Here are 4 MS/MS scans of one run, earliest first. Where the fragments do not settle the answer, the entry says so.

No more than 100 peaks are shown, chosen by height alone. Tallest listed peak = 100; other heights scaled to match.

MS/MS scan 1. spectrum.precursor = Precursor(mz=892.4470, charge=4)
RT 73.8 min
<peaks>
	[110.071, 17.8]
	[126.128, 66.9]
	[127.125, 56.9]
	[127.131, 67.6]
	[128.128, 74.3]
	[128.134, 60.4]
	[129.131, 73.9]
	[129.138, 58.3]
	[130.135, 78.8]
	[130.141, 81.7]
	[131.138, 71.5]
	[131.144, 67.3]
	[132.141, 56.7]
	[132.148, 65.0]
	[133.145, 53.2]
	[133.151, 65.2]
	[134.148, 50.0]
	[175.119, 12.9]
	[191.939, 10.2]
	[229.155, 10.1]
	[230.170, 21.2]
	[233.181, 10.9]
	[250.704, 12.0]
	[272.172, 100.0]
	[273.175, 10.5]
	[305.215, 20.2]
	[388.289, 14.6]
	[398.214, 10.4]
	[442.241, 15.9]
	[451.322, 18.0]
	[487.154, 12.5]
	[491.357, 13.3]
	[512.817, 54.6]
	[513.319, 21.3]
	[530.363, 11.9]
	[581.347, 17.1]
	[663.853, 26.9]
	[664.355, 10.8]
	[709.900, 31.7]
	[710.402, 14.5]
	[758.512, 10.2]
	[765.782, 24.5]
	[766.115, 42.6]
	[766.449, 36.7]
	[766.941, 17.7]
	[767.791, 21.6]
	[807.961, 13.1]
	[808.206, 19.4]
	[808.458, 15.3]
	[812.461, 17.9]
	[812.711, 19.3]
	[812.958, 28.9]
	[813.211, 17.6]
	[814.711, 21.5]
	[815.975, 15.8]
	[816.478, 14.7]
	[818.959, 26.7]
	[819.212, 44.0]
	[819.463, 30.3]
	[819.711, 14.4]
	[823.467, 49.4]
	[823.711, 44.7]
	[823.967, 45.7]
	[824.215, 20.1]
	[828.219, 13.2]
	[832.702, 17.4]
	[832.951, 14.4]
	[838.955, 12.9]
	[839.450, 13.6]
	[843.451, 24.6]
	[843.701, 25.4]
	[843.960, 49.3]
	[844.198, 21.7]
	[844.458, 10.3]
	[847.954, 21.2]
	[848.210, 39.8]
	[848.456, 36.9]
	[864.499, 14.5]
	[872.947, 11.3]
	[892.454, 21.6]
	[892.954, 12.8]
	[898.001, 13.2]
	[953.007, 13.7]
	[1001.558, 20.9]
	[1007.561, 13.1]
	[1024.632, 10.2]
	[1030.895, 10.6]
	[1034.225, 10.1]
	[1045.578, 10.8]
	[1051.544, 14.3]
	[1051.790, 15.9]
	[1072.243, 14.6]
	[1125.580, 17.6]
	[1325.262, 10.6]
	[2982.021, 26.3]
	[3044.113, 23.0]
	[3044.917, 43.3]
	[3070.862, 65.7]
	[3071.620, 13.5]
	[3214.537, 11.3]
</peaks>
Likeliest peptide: (tmtpro)-AK(tmtpro)TDHGAEIVYK(tmtpro)S(ph)PVVS(ph)GDTS(ph)PR
Conf.: medium
Other contenders: (tmtpro)-AK(tmtpro)TDHGAEIVY(ph)K(tmtpro)SPVVS(ph)GDTS(ph)PR (very low); (tmtpro)-AK(tmtpro)TDHGAEIVYK(tmtpro)S(ph)PVVS(ph)GDT(ph)SPR (very low)
Positional isomers that this scan does not fully resolve.
Ion assignments for the leading candidate: 110.071 immonium H, 126.128 tag reporter, 127.125 tag reporter, 127.131 tag reporter, 128.128 tag reporter, 128.134 tag reporter, 129.131 tag reporter, 129.138 tag reporter, 130.135 tag reporter, 130.141 tag reporter, 131.138 tag reporter, 131.144 tag reporter, 132.141 tag reporter, 132.148 tag reporter, 133.145 tag reporter, 133.151 tag reporter, 134.148 tag reporter, 175.119 y1, 272.172 y2, 273.175 y2 iso1, 305.215 tag ion, 442.241 y4-H3PO4, 512.817 b4++, 513.319 b4++ iso1, 581.347 b5++, 709.900 b8++, 710.402 b8++ iso1, 815.975 b10++, 816.478 b10++ iso1, 1024.632 b4

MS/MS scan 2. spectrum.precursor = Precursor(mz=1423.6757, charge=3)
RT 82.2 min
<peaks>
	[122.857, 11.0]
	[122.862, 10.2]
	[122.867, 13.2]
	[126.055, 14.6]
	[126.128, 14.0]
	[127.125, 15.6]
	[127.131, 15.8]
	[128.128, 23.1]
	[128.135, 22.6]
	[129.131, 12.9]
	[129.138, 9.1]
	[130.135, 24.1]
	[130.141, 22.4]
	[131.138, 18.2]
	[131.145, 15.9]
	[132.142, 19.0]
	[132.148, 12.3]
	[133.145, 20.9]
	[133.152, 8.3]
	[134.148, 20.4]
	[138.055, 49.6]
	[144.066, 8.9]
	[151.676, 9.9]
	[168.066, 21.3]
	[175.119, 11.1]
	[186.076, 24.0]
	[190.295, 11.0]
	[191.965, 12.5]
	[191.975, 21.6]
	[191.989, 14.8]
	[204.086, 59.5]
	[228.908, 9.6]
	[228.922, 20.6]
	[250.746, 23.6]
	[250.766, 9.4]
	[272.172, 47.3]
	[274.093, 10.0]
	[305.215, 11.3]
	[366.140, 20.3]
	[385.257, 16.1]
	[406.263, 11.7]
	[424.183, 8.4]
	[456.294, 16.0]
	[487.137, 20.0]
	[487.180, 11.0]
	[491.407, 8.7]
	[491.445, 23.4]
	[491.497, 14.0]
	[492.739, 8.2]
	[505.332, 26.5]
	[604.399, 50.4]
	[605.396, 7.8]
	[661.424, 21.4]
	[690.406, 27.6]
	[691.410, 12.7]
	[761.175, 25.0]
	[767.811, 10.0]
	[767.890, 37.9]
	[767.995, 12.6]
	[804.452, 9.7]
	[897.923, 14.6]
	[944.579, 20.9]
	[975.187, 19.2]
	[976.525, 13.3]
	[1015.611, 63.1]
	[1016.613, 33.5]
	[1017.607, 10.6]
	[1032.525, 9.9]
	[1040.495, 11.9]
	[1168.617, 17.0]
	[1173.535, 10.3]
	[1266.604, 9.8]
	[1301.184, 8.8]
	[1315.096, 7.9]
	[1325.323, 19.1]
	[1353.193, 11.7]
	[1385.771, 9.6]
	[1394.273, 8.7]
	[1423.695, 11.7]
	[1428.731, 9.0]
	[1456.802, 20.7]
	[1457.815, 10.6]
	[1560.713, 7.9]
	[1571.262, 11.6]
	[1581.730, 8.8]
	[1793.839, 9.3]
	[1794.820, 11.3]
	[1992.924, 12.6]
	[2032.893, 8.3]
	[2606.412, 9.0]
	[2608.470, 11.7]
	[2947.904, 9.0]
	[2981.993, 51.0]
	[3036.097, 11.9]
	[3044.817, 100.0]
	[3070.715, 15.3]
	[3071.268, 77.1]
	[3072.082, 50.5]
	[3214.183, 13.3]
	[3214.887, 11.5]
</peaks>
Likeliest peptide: (tmtpro)-TVVGPSVAPGNT(ph)APSPSSPTSPTPDGTASSEMN(deam)NPHAIPR at M+1
Conf.: very low
Other contenders: (tmtpro)-TVVGPSVAPGNTAPSPSS(ph)PTSPTPDGTASSEMNNPHAIPR at M+2 (very low); (tmtpro)-TVVGPSVAPGNTAPSPSSPTS(ph)PTPDGTASSEMNNPHAIPR at M+2 (very low); (tmtpro)-TVVGPSVAPGNTAPSPSSPTSPT(ph)PDGTASSEMNNPHAIPR at M+2 (very low)
Ion assignments for the leading candidate: 126.128 tag reporter, 127.125 tag reporter, 127.131 tag reporter, 128.128 tag reporter, 128.135 tag reporter, 129.131 tag reporter, 129.138 tag reporter, 130.135 tag reporter, 130.141 tag reporter, 131.138 tag reporter, 131.145 tag reporter, 132.142 tag reporter, 132.148 tag reporter, 133.145 tag reporter, 133.152 tag reporter, 134.148 tag reporter, 175.119 y1, 272.172 y2, 305.215 tag ion, 385.257 y3, 406.263 b1, 456.294 y4, 505.332 b2, 604.399 b3, 661.424 b4, 690.406 y6, 691.410 y6 iso1, 804.452 y7, 897.923 y17++, 944.579 b7, 1015.611 b8, 1016.613 b8 iso1, 1266.604 y11, 1794.820 y17, 1992.924 y19

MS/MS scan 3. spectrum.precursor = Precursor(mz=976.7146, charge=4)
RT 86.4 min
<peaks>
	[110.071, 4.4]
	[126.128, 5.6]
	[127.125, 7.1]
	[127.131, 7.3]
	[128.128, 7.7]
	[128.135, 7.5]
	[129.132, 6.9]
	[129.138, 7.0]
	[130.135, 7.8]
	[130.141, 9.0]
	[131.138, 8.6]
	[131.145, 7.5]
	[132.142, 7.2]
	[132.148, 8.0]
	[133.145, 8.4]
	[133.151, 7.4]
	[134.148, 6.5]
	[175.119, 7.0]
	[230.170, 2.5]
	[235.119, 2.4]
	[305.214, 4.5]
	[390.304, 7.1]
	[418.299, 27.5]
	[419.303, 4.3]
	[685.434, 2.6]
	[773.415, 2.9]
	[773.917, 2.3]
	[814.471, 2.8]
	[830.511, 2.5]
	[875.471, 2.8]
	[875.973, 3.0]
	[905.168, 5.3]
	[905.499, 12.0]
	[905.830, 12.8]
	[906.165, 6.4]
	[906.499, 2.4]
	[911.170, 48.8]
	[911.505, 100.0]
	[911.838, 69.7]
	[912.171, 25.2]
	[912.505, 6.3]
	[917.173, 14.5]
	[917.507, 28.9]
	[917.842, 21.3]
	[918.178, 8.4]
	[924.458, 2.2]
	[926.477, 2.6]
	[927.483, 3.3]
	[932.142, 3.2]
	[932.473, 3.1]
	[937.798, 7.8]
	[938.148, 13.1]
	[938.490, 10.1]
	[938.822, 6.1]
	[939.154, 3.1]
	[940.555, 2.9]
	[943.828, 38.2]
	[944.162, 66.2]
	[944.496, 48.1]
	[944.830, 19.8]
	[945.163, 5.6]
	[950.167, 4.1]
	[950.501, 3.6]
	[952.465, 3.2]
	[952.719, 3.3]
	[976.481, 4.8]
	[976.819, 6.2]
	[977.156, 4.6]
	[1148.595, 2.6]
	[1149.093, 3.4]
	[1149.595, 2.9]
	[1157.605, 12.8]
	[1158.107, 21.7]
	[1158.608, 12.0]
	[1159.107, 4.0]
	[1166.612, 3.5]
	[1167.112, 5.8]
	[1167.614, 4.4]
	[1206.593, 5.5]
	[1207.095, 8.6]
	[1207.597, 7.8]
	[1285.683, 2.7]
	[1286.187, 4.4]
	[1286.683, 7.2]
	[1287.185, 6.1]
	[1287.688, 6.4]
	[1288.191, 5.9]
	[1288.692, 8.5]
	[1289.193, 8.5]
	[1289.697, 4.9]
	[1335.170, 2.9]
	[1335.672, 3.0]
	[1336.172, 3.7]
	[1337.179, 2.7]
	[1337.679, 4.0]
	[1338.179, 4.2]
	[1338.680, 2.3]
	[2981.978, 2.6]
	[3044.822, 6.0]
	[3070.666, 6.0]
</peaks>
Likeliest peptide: (tmtpro)-TPSELHNDNFSLSTIAEGS(ph)HPNDDPSAPHK(tmtpro) at M+1
Conf.: very low
Other contenders: (tmtpro)-TPS(ph)ELHNDNFSLSTIAEGSHPNDDPSAPHK(tmtpro) at M+1 (very low)
Positional isomers that this scan does not fully resolve.
Ion assignments for the leading candidate: 110.071 immonium H, 126.128 tag reporter, 127.125 tag reporter, 127.131 tag reporter, 128.128 tag reporter, 128.135 tag reporter, 129.132 tag reporter, 129.138 tag reporter, 130.135 tag reporter, 130.141 tag reporter, 131.138 tag reporter, 131.145 tag reporter, 132.142 tag reporter, 132.148 tag reporter, 133.145 tag reporter, 133.151 tag reporter, 134.148 tag reporter, 305.214 tag ion, 685.434 y3, 814.471 b5-H2O, 924.458 b14++, 940.555 y6

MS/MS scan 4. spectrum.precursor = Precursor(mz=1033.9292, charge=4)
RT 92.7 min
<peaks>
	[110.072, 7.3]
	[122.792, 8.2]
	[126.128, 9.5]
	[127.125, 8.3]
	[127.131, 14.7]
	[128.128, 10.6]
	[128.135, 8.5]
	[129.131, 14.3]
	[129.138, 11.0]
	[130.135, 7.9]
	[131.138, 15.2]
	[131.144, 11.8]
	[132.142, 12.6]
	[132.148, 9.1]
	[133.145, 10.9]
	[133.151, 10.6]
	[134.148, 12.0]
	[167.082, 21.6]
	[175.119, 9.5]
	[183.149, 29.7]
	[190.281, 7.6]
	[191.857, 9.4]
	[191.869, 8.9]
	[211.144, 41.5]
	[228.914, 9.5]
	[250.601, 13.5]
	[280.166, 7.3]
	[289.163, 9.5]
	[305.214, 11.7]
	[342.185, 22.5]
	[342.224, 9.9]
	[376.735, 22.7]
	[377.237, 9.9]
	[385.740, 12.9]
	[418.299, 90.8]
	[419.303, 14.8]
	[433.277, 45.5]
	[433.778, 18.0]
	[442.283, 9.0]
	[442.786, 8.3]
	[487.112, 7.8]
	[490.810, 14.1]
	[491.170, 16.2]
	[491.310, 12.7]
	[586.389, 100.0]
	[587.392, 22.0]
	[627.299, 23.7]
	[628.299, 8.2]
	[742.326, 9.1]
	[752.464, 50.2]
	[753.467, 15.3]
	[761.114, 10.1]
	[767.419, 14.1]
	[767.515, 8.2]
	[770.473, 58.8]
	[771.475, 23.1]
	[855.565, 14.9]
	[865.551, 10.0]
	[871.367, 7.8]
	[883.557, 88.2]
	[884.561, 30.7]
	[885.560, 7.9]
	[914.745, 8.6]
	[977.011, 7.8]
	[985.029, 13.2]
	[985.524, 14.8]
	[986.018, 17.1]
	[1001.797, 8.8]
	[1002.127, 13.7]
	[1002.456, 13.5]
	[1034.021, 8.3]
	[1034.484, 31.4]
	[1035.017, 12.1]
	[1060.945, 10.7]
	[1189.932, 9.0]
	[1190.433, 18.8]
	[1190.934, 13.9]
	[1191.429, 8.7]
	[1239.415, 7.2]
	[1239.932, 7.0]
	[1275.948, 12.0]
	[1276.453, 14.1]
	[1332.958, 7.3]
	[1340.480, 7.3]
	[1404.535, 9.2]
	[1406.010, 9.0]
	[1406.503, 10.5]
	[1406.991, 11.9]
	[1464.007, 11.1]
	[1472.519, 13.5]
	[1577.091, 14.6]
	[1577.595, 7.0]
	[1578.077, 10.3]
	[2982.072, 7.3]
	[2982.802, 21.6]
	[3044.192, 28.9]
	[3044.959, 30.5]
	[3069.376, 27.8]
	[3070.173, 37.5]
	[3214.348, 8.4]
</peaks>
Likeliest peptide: (tmtpro)-LPAPSLPLMMEGN(deam)GNGHEHC(cam)S(ph)DC(cam)ENEEDNSHNR
Conf.: fairly high
Other contenders: (tmtpro)-LPAPSLPLMMEGNGN(deam)GHEHC(cam)S(ph)DC(cam)ENEEDNSHNR (very low)
Ion assignments for the leading candidate: 110.072 immonium H, 126.128 tag reporter, 127.125 tag reporter, 127.131 tag reporter, 128.128 tag reporter, 128.135 tag reporter, 129.131 tag reporter, 129.138 tag reporter, 130.135 tag reporter, 131.138 tag reporter, 131.144 tag reporter, 132.142 tag reporter, 132.148 tag reporter, 133.145 tag reporter, 133.151 tag reporter, 134.148 tag reporter, 175.119 y1, 289.163 y2, 305.214 tag ion, 342.185 int. PLM, 418.299 b1, 419.303 b1 iso1, 586.389 b3, 587.392 b3 iso1, 627.299 y5, 628.299 y5 iso1, 742.326 y6, 752.464 b5-H2O, 753.467 b5-H2O iso1, 770.473 b5, 771.475 b5 iso1, 855.565 a6, 865.551 b6-H2O, 871.367 y7, 883.557 b6, 884.561 b6 iso1, 885.560 b6 iso2, 1189.932 y20-H3PO4++, 1190.433 y20-H3PO4++ iso1, 1190.934 y20-H3PO4++ iso2, 1191.429 y20-H3PO4++ iso3, 1275.948 y22-H3PO4++, 1276.453 y22-H3PO4++ iso1, 1340.480 y23-H3PO4++, 1406.010 y24-H3PO4++, 1406.503 y24-H3PO4++ iso1

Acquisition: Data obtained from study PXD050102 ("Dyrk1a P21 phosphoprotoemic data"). Taxonomy: Mus musculus. Recorded for this sample: material: whole brain; time: postnatal day 21; extract: phosphopeptide immunoaffinity enrichment. Protein cleavage by trypsin. The instrument in this experiment was Orbitrap Fusion; ions were fragmented by HCD.